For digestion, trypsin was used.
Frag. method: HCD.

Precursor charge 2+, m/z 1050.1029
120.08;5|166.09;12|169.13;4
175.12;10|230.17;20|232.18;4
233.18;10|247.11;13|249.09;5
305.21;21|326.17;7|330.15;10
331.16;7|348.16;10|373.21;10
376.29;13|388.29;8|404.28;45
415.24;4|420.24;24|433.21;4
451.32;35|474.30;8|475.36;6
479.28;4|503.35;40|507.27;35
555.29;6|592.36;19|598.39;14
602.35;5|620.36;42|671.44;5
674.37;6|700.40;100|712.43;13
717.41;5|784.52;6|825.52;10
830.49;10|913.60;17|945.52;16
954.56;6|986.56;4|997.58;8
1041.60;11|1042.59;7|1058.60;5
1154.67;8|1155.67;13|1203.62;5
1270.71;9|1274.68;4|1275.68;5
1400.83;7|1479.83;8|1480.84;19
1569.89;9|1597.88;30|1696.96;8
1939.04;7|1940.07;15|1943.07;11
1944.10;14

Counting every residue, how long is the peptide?
13 residues in total.

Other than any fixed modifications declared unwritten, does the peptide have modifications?
Yes, the peptide bears a TMTpro tag on the N-terminus and a TMTpro tag on K13.

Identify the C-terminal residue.
Lysine, i.e. K.

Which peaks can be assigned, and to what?
y1 at 451.32, y2 at 598.39, y3 at 712.43, y4 at 825.52, y5 at 954.56, y6 at 1041.60, y7 at 1154.67, y10 at 1479.83, b1 at 420.24, b2 at 507.27, b3 at 620.36, b4 at 717.41, b5 at 830.49, b6 at 945.52, b7 at 1058.60, b9 at 1274.68, b3-H2O at 602.35, a2 at 479.28, a3 at 592.36, internal PID at 326.17, imm. F at 120.08, cleaved tag at 305.21, b9 isotope at 1275.68

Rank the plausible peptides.
#1 [+304.2071]-DSLPIDLSELNFK[+304.2071]: very high